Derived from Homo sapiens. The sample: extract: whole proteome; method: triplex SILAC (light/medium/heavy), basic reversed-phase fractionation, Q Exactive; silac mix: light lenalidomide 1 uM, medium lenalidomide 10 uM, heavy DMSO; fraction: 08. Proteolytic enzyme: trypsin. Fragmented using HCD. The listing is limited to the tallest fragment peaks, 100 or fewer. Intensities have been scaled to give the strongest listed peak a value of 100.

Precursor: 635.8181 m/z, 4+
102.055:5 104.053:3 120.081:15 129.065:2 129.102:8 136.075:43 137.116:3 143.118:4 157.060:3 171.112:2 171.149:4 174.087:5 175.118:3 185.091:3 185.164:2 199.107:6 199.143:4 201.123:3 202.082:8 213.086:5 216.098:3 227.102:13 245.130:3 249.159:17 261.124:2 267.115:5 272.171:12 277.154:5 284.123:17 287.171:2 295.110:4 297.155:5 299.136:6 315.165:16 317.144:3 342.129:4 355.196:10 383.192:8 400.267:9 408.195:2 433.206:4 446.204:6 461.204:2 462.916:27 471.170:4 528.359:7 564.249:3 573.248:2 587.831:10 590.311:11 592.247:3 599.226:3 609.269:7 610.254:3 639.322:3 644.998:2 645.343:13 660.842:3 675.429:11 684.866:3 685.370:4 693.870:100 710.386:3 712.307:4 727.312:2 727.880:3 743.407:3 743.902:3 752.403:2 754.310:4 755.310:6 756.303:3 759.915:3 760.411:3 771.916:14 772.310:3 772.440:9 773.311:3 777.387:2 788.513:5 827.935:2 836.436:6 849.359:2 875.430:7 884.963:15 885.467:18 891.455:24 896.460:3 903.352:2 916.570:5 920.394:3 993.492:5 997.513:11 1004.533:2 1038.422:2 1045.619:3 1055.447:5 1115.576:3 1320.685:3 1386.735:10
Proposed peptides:
1. NSLMYYPEGVPDEEQLFKKPR | 0.99
PTMs: none
Elemental formula: C115H174N28O35S
Calculated mass: 2539.2417 Da
Share of listed intensity explained: 70%
Organism: Homo sapiens
Measured neutral mass: 2539.243 Da
Residues whose order the peaks leave open: N1-S2
Ion assignments: imm(E) 102.055 | imm(M) 104.053 | imm(F) 120.081 | imm(Y) 136.075 | a2 174.087 | y1 175.118 | PD-CO internal 185.091 | PE-CO internal 199.107 | SL internal 201.123 | b2 202.082 | PD internal 213.086 | PE internal 227.102 | LM internal 245.130 | YP internal 261.124 | MY-CO internal 267.115 | y2 272.171 | PEG internal 284.123 | a3 287.171 | MY internal 295.110 | b3-H2O 297.155 | b3 315.165 | PDE internal 342.129 | PEGV internal 383.192 | y3 400.267 | LMY internal 408.195 | b4 446.204 | y11^3 462.916 | PDEE internal 471.170 | y4 528.359 | y9^2 587.831 | y15^3 590.311 | b5-NH3 592.247 | PDEEQ internal 599.226 | b5 609.269 | y10^2 645.343 | y5 675.429 | y11-H2O^2 684.866 | y11-H2O^2 13C 685.370 | y11^2 693.870 | y12^2 743.407 | y12^2 13C 743.902 | b6-NH3 755.310 | y13^2 771.916 | y6 788.513 | y14^2 836.436 | y15^2 884.963 | y15^2 13C 885.467 | y7 916.570 | b9-NH3 1038.422 | y8 1045.619 | b9 1055.447 | y11 1386.735